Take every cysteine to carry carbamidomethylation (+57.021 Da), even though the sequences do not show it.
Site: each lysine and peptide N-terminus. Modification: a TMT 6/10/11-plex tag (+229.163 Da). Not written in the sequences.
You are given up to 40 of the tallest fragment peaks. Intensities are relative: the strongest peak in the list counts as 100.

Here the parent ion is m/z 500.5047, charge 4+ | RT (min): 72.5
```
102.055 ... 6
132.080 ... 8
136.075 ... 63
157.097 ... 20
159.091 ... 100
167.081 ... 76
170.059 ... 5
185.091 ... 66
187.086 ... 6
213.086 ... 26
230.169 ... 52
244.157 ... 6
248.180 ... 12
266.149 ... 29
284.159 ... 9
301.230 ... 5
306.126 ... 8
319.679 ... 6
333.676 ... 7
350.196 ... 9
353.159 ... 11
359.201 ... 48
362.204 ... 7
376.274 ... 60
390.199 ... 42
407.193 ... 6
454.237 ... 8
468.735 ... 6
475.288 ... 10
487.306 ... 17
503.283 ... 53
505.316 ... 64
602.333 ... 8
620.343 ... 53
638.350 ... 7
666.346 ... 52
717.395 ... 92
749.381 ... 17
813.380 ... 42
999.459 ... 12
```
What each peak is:
376.274 → y1
505.316 → y2
620.343 → y3
717.395 → y4
359.201 → y4²⁺
390.199 → b1
503.283 → b2
666.346 → b3
813.380 → b4
999.459 → b5
487.306 → y2-H2O
244.157 → y2-H2O²⁺
602.333 → y3-H2O
350.196 → y4-H2O²⁺
749.381 → b4-CH4SO
362.204 → a1
475.288 → a2
638.350 → a3
157.097 → PS-CO internal
167.081 → PS-H2O internal
185.091 → PS internal
213.086 → PD internal
266.149 → PSV-H2O internal
284.159 → PSV internal
102.055 → Imm-E
136.075 → Imm-Y
159.091 → Imm-W
230.169 → tag ion
Shortlist:
1. CLYM[Oxidation]WPSVPDEK (very high)
Modified residues: oxidation on M4
Theoretical neutral mass: 1997.9997 Da
Bond coverage: 9 of 11
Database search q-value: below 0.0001
Order not fixed by the main ion series: P6-V8

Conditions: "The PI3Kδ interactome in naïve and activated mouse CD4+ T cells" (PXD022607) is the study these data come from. In terms of species, the sample is from Mus musculus. Protease used: trypsin. MS/MS on Q Exactive Plus, fragmentation by HCD.